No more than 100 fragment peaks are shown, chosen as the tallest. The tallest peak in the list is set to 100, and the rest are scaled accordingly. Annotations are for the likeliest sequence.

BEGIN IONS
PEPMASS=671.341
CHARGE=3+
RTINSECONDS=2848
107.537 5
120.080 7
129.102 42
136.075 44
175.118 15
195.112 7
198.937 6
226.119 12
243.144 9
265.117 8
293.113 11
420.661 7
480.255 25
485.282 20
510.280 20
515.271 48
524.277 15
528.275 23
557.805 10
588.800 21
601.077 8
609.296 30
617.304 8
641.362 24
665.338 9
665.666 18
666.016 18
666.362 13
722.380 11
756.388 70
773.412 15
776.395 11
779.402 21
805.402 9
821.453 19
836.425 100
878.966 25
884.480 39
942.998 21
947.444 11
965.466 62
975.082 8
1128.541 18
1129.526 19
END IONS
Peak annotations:
175.118: y1 +R
480.255: y4 +AFS
609.296: y5 +E
722.380: y6 +L
779.402: y7 +G
836.425: y8 +G
965.466: y9 +E
1128.541: y10 +Y
528.275: b4
641.362: b5 +I
756.388: b6 +D
884.480: b7 +K
524.277: b8++ +Y
588.800: b9++ +E
617.304: b10++ +G
947.444: y9-H2O
515.271: b8-H2O++
665.338: parent-H2O+++
665.666: parent-NH3+++
265.117: internal YE-CO
293.113: internal YE
120.080: imm F
136.075: imm Y
Best candidate: LREEIDKYEGGLEAFSR [very strong, 99%]
Modifications: none
Theoretical neutral mass: 2011.0011 Da
Neutral mass: 2011.001 Da
Stretches of unproven order: L1-E4, A14-S16

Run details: Taxon: Arabidopsis thaliana. Sample conditions: material: seedlings; time: 1 week old; genotype: wild type; treatment: GFP-Trap pull-down; extract: GFP-Trap immunoprecipitate, on-bead digest. Enzyme: trypsin. MS/MS on Orbitrap Eclipse, fragmentation by HCD.